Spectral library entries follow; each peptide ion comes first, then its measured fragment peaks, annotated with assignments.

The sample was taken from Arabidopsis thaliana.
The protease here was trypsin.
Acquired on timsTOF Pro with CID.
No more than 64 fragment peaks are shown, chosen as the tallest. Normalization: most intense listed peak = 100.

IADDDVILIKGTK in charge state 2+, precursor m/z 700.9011
{231.06, 4.2}
{269.17, 4.8}
{274.11, 4.4}
{346.10, 5.6}
{376.27, 4.5}
{399.12, 4.9}
{400.16, 4.1}
{416.19, 4.4}
{416.25, 4.1} y4-17
{433.28, 23.9} y4
{441.28, 8.0}
{443.23, 4.5}
{445.17, 4.2}
{459.17, 8.3}
{469.25, 4.3}
{488.21, 9.5}
{498.20, 5.4}
{512.22, 9.2} b5-18
{514.21, 3.9}
{516.21, 15.7}
{517.20, 16.1}
{530.22, 22.1} b5
{530.23, 4.2}
{531.36, 4.8}
{546.38, 14.1} y5
{547.37, 8.9}
{558.24, 4.4}
{558.26, 4.7}
{562.84, 6.0}
{564.82, 9.7}
{571.33, 7.4}
{580.76, 4.6}
{582.84, 5.6}
{584.28, 6.6}
{585.30, 3.9}
{608.85, 16.5} y11^2
{629.29, 28.6} b6
{629.31, 4.8}
{635.88, 4.3}
{642.90, 6.2}
{643.31, 6.7}
{645.40, 9.9}
{645.42, 5.3}
{654.31, 5.0}
{659.45, 36.8} y6
{679.88, 4.1}
{681.32, 4.1}
{685.34, 5.2}
{691.90, 4.3} precursor-18^2
{692.92, 5.4}
{742.37, 13.1} b7
{772.51, 4.1}
{772.53, 26.3} y7
{784.42, 4.1}
{855.43, 10.4}
{855.45, 4.1} b8
{871.62, 5.5} y8
{872.62, 10.2}
{951.62, 4.0}
{986.64, 14.5} y9
{1216.69, 12.8} y11
{1287.73, 88.4} y12
{1290.74, 6.0}
{1400.81, 100.0} precursor
ID confidence: very high, 99%

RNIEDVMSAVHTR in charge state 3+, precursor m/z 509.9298
{254.13, 7.2} b2-17
{257.16, 5.8}
{258.16, 5.2} y2-18
{276.17, 5.8} y2
{301.16, 5.2}
{314.66, 5.0} b5^2
{326.70, 5.7}
{328.66, 5.8}
{335.70, 11.8}
{336.21, 7.8}
{345.18, 5.4}
{356.24, 7.1} a3
{364.18, 5.2}
{364.20, 6.4} b6^2
{368.23, 7.3}
{384.25, 6.4} b3
{384.28, 5.4}
{385.18, 7.3}
{401.23, 7.3}
{402.19, 7.5}
{413.23, 11.0} y3
{413.27, 5.7}
{429.26, 5.4}
{464.72, 5.5} b8-17^2
{477.26, 5.2}
{478.34, 5.6}
{486.29, 7.1}
{486.31, 21.3}
{492.24, 5.1}
{493.94, 6.6}
{512.29, 5.7} y4
{512.31, 15.7}
{513.29, 9.3} b4
{526.29, 5.1}
{556.33, 26.4}
{567.32, 5.4}
{583.34, 35.2} y5
{585.27, 17.2}
{610.30, 6.6} b5-18
{617.30, 6.7}
{628.31, 100.0} b5
{629.34, 24.3} y11^2
{629.87, 5.7}
{635.33, 6.1}
{639.27, 6.6}
{642.41, 7.5}
{645.33, 7.1}
{654.39, 20.9}
{654.43, 6.0}
{656.31, 40.1}
{668.29, 6.2}
{668.82, 8.9} b12-17^2
{670.37, 50.8} y6
{676.31, 6.5}
{681.38, 5.2}
{700.36, 5.2}
{701.40, 11.2}
{727.35, 43.3}
{727.39, 53.0} b6
{801.42, 35.1} y7
{801.45, 13.3}
{965.47, 5.5}
{1015.52, 8.5} y9
{1089.54, 5.1}
ID confidence: very high, 99%